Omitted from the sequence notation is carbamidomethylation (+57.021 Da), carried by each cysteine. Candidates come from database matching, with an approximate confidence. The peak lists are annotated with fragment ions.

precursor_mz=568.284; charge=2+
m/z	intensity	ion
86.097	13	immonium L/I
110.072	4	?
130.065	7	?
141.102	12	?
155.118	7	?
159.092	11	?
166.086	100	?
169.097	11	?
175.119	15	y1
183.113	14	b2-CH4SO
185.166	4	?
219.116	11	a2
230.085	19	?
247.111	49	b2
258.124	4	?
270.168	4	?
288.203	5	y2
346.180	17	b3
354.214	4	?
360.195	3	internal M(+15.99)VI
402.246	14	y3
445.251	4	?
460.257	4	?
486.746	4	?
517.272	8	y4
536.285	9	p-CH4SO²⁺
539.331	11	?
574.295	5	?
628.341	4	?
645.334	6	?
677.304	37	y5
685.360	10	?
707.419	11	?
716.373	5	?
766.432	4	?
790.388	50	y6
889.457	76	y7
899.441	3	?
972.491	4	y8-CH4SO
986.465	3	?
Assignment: VM(+15.99)VICDNLR
Posterior probability: 99%
Modified residues: oxidation on M2
Formula: C46H82N14O15S2
Theoretical neutral mass: 1134.5526 Da
Share of listed intensity explained: 55%
Cleavages seen: 7 of 8
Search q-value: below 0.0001
Protein match: Large ribosomal subunit protein bL36 (rpmJ, Q0RRP7)
Protein positions: 23-31
Organism: Frankia alni
Measured neutral mass: 1134.553 Da

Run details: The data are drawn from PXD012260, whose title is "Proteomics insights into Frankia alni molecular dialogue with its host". Sample origin: Frankia alni ACN14a. Recorded for this sample: strain: ACN14a. Enzyme: trypsin. Measurements were performed with Q Exactive as the instrument.